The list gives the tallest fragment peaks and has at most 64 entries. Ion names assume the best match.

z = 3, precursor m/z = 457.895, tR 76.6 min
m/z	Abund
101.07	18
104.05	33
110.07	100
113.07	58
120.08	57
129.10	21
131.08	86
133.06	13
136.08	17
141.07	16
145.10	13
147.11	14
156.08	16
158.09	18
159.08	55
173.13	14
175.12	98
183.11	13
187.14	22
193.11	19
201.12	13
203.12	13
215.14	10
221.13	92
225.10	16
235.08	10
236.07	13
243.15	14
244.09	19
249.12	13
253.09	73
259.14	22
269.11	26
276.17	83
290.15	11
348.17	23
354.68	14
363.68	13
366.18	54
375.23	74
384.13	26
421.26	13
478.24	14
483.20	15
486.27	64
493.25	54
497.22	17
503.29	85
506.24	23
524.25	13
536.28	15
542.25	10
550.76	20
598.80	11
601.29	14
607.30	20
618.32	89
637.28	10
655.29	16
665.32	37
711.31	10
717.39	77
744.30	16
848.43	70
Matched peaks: 101.07 (imm Q), 104.05 (imm M), 110.07 (imm H), 131.08 (a2), 141.07 (b2-H2O), 158.09 (y1-NH3), 159.08 (b2), 173.13 (internal VT-CO), 175.12 (y1), 183.11 (internal VT-H2O), 187.14 (internal TL-CO), 201.12 (internal VT), 215.14 (internal TL), 225.10 (internal DH-CO), 243.15 (y4-H2O(2+)), 244.09 (internal DQ), 253.09 (internal DH), 259.14 (y2-NH3), 269.11 (internal HM), 276.17 (y2), 366.18 (internal LDH), 375.23 (y3), 384.13 (internal DHM), 483.20 (internal DHMV), 486.27 (y4-NH3), 493.25 (y8(2+)), 497.22 (internal LDHM), 503.29 (y4), 506.24 (b5-H2O), 524.25 (b5), 542.25 (y9-NH3(2+)), 550.76 (y9(2+)), 601.29 (y5-NH3), 607.30 (y10(2+)), 618.32 (y5), 637.28 (b6-H2O), 655.29 (b6), 717.39 (y6), 848.43 (y7)
Putative peptide: GTLDHMVDQVTR (very high)
Modifications: none
Bonds covered: 10 of 11
Protein: Kynurenine formamidase (AFMID, Q63HM1)
Taxon: Homo sapiens
Order not fixed by the main ion series: G1-T2

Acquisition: Sample source (organism): Homo sapiens. The sample: method: Q Exactive, LC-MS/MS. Proteolytic enzyme: trypsin. Fragmentation type: HCD.